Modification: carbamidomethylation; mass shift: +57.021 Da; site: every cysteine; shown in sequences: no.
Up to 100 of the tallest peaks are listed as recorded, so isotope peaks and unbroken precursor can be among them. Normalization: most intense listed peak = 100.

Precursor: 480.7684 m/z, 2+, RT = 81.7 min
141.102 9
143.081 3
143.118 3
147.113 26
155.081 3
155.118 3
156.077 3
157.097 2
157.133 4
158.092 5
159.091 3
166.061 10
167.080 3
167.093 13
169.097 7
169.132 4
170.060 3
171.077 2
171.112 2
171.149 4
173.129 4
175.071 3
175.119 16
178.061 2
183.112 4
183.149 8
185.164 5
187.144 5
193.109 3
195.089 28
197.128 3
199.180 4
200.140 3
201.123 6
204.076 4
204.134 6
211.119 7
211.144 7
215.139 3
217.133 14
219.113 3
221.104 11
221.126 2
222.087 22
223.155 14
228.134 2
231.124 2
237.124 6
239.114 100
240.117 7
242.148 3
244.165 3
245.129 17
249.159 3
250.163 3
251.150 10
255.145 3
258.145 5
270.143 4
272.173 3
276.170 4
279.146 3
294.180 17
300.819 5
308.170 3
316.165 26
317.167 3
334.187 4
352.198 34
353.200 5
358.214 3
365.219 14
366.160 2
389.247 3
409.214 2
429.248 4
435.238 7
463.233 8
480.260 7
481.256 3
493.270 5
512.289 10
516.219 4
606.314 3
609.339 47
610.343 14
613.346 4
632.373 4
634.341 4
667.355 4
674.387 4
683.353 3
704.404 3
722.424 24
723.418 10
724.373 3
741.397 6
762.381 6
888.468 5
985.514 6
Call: THIPFAFK
ID confidence: 99%
Modified residues: none
Calculated monoisotopic mass: 959.5229 Da
Bond coverage: 6 of 7
Protein: Apolipoprotein B-100 (Apob, Q7TMA5)
Protein positions: 4247-4254
Organism: Rattus norvegicus
Measured neutral mass: 959.522 Da
Identified fragments: 147.113 is y1+ | 211.119 is a2+ | 221.104 is b2-H2O+ | 239.114 is b2+ | 240.117 is b2+ isotope | 276.170 is y2-H2O+ | 294.180 is y2+ | 316.165 is int(PFA) | 317.167 is int(PFA) isotope | 352.198 is b3+ | 353.200 is b3+ isotope | 358.214 is int(IPF) | 365.219 is y3+ | 429.248 is int(IPFA) | 463.233 is int(PFAF) | 512.289 is y4+ | 609.339 is y5+ | 610.343 is y5+ isotope | 667.355 is b6+ | 722.424 is y6+

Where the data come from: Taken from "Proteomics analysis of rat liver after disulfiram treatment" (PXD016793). The sample material stems from Rattus norvegicus. Recorded for this sample: strain: Sprague-Dawley; material: liver; treatment: disulfiram; dose: 100 mg/kg body weight; medium: standard diet; time: 12 weeks. The protease here was trypsin. The instrument was Q Exactive, and the fragmentation method was HCD.